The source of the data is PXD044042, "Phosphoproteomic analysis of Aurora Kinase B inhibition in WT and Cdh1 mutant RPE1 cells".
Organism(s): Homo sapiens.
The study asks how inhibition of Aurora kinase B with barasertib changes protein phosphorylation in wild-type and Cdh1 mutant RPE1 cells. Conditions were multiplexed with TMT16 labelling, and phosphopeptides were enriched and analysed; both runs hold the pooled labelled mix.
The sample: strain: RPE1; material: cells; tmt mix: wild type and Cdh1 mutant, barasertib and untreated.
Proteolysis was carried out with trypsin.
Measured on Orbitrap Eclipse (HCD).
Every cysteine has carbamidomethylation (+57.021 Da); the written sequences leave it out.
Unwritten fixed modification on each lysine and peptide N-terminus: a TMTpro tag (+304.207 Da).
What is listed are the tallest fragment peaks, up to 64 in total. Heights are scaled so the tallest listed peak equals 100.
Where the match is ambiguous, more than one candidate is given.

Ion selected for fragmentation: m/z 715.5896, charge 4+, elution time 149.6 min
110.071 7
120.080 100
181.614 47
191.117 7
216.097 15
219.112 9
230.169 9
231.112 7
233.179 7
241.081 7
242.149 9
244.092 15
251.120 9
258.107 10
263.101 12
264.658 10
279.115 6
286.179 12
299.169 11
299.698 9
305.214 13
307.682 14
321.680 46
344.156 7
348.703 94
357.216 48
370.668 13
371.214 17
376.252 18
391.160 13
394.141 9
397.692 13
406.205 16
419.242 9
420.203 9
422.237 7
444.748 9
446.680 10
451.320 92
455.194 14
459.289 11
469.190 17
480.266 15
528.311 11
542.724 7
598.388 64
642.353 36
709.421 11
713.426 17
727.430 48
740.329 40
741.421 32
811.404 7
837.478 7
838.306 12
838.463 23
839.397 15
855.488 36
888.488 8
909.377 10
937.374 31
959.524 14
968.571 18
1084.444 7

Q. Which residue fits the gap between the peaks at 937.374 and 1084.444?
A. The gap comes to 147.070. The residue that fits is phenylalanine (F), residue mass 147.068.

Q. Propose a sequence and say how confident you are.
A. AT[Phospho]S[Phospho]NVFAMFDQSQIQEFK
How sure: 99%

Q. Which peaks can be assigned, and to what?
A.
- 120.080: imm. F
- 451.320: y1+
- 598.388: y2+
- 727.430: y3+
- 740.329: b4-H3PO4+
- 855.488: y4+
- 937.374: b5+
- 838.463: y4-NH3+
- 376.252: b1+
- 968.571: y5+
- 244.092: int. DQ
- 839.397: b5-H3PO4+
- 216.097: int. QS
- 305.214: cleaved tag
- 391.160: int. FDQ
- 263.101: int. FD
- 838.306: b4+
- 459.289: b2-H3PO4+
- 709.421: y3-H2O+
- 258.107: int. QE
- 909.377: a5+
- 251.120: int. MF-CO
- 419.242: y4-H2O++
- 299.698: y2++
- 394.141: int. MFD
- 219.112: int. FA
- 242.149: int. QI
- 837.478: y4-H2O+
- 191.117: int. FA-CO
- 344.156: int. QSQ
- 1084.444: b6+
- 279.115: int. MF